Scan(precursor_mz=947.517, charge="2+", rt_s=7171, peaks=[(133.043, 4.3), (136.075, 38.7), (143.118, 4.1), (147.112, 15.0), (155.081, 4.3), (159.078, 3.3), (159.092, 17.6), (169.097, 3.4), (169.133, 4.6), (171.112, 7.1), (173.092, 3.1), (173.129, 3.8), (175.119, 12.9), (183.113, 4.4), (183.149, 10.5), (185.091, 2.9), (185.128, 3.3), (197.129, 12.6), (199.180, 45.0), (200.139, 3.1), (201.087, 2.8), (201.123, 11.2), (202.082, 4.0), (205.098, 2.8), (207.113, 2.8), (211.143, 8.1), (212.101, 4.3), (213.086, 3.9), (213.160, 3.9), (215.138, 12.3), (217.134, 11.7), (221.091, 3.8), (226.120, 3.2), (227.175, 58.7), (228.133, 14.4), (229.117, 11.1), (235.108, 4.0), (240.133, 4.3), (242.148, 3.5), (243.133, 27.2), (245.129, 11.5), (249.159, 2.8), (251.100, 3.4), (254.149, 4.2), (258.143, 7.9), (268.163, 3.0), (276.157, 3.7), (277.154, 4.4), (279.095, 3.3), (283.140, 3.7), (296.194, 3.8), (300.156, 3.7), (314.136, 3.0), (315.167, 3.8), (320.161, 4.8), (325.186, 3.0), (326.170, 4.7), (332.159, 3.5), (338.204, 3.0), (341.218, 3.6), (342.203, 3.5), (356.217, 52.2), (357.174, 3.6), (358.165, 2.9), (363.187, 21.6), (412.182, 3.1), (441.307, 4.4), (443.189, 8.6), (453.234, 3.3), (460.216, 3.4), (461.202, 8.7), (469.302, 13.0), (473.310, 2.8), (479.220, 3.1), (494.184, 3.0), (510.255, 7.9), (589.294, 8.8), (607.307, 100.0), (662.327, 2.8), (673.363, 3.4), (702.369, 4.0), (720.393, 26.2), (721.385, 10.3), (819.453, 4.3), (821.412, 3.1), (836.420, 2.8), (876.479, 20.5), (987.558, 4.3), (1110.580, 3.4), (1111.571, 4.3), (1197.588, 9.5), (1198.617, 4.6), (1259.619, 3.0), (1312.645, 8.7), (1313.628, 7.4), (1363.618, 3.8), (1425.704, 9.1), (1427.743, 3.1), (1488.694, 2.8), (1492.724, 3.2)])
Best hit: ILELLDSYAGVLPFSEK
Estimated probability: 0.50
Alternative assignments: LLELLDSYAGVLPFSEK 0.50
The sequence fits with Ile and with Leu.
Precursor neutral mass: 1893.019 Da
Fragment annotation under the best match: immonium Y = 136.075, y1 = 147.112, internal-LP-CO = 183.149, a2 = 199.180, internal-LD-CO = 201.123, internal-YA-CO = 207.113, internal-LP = 211.143, internal-VL = 213.160, internal-LE-CO = 215.138, internal-PF-CO = 217.134, b2 = 227.175, internal-AGV = 228.133, internal-LD = 229.117, internal-YA = 235.108, internal-LE = 243.133, internal-PF = 245.129, internal-SY = 251.100, y2-H2O = 258.143, y2 = 276.157, internal-PFS = 332.159, b3-H2O = 338.204, internal-AGVL = 341.218, internal-LLD = 342.203, b3 = 356.217, y3 = 363.187, a4 = 441.307, internal-PFSE = 461.202, b4 = 469.302, y4 = 510.255, y5-H2O = 589.294, y5 = 607.307, y6 = 720.393, y7 = 819.453, y8 = 876.479, y10 = 1110.580, y12 = 1312.645

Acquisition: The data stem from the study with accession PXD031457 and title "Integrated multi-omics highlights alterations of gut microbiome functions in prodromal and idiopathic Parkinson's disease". Sample conditions: organism: human gut metagenome; material: feces. Proteins were digested with trypsin. The instrument used was Q Exactive HF.